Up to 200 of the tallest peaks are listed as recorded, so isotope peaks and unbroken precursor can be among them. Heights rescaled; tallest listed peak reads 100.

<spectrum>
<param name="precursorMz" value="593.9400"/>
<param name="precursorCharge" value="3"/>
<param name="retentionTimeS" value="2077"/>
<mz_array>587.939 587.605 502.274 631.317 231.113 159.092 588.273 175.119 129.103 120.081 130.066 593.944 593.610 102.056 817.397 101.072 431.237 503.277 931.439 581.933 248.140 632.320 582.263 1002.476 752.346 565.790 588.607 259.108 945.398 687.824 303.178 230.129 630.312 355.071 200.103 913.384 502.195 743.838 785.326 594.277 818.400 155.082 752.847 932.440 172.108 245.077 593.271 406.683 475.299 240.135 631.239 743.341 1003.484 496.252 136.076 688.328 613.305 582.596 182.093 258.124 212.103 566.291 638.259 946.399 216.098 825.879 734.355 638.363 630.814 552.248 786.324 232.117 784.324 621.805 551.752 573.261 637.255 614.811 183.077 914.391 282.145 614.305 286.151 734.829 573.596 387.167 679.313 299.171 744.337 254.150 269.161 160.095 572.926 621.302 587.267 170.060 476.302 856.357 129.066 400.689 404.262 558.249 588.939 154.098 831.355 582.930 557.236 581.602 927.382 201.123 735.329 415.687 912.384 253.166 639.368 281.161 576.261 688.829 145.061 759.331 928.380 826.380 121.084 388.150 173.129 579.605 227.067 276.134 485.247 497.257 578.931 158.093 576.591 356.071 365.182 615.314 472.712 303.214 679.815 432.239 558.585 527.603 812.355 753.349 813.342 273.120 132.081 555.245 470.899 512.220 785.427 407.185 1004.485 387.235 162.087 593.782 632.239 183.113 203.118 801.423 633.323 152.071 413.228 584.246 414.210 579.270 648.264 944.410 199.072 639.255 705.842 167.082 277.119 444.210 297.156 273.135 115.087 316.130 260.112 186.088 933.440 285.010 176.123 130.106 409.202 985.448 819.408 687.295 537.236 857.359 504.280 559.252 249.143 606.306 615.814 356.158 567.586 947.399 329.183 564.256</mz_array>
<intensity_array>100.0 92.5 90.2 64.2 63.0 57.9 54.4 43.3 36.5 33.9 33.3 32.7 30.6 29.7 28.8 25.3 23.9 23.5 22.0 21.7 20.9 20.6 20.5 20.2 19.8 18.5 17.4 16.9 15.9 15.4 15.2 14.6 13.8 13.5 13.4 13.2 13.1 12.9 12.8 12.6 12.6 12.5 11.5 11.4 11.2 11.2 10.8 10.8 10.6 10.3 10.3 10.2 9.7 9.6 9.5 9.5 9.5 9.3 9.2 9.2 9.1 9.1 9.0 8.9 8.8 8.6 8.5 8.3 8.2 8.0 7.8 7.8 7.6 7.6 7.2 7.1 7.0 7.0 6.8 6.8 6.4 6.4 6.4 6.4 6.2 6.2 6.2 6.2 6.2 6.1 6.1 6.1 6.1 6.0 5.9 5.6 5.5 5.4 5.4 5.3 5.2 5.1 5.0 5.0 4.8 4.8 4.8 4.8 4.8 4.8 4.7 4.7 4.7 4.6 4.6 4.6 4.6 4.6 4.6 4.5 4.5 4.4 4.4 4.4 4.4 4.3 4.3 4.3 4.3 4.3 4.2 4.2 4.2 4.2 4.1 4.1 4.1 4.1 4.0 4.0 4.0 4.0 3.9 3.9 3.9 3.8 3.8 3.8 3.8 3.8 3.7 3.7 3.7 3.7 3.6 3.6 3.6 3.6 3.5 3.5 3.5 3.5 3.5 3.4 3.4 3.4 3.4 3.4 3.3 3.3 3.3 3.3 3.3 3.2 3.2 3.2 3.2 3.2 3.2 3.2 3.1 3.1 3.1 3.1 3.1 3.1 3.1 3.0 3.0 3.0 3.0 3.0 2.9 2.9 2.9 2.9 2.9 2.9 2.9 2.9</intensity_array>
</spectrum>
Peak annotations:
  175.119 y1+
  303.178 y2+
  431.237 y3+
  502.274 y4+
  631.317 y5+
  817.397 y6+
  409.202 y6++
  931.439 y7+
  1002.476 y8+
  565.790 y9++
  630.312 y10++
  687.824 y11++
  752.346 y12++
  825.879 y13++
  276.134 b2+
  158.093 y1-NH3+
  286.151 y2-NH3+
  413.228 y3-H2O+
  414.210 y3-NH3+
  485.247 y4-NH3+
  613.305 y5-H2O+
  400.689 y6-NH3++
  985.448 y8-NH3+
  621.302 y10-H2O++
  679.313 y11-NH3++
  743.341 y12-H2O++
  743.838 y12-NH3++
  258.124 b2-H2O+
  259.108 b2-NH3+
  387.167 b3-H2O+
  388.150 b3-NH3+
  502.195 b4-H2O+
  631.239 b5-H2O+
  759.331 b6-H2O+
  831.355 b7-NH3+
  415.687 b7-H2O++
  944.410 b8-H2O+
  945.398 b8-NH3+
  472.712 b8-H2O++
  101.072 a1+
  248.140 a2+
  587.605 parent-H2O+++
  593.610 parent+++
  172.108 int AQ-CO
  186.088 int AN
  200.103 int AQ
  227.067 int ED-H2O
  245.077 int ED
  277.119 int FE
  316.130 int WE
  329.183 int EKA
  444.210 int DEKA
  102.056 imm. E
  120.081 imm. F
  159.092 imm. W
  121.084 imm. F M+1
  160.095 imm. W M+1
  176.123 y1+ M+1
  249.143 a2+ M+1
  260.112 b2-NH3+ M+1
  432.239 y3+ M+1
  503.277 y4+ M+1
  504.280 y4+ M+2
  566.291 y9++ M+1
  587.939 parent-H2O+++ M+1
  588.273 parent-H2O+++ M+2
  588.607 parent-H2O+++ M+3
  593.944 parent+++ M+1
  594.277 parent+++ M+2
  614.305 y5-H2O+ M+1
  615.314 y5-H2O+ M+2
  621.805 y10-H2O++ M+1
  630.814 y10++ M+1
  632.239 b5-H2O+ M+1
  632.320 y5+ M+1
  633.323 y5+ M+2
  679.815 y11-NH3++ M+1
  688.328 y11++ M+1
  688.829 y11++ M+2
  744.337 y12-NH3++ M+1
  752.847 y12++ M+1
  753.349 y12++ M+2
  818.400 y6+ M+1
  819.408 y6+ M+2
  826.380 y13++ M+1
  932.440 y7+ M+1
  933.440 y7+ M+2
  946.399 b8-NH3+ M+1
  947.399 b8-NH3+ M+2
  1003.484 y8+ M+1
  1004.485 y8+ M+2
Assignment: QFEDEKANWEAQQR at M+1 [highly likely]
Modifications: none
Molecular formula: C76H111N23O27
Theoretical neutral mass: 1777.8020 Da
Intensity explained: 64%
Protein: Septin-7 (SEPTIN7, Q16181)

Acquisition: Sample source (organism): Homo sapiens. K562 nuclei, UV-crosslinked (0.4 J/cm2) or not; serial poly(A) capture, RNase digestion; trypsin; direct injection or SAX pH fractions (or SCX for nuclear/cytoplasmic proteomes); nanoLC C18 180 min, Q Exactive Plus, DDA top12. Sample conditions: strain: K562; material: cytoplasmic fraction; extract: total protein; method: nanoLC-MS/MS Q Exactive Plus, data-dependent. The protease used was trypsin. The fragmentation method was HCD.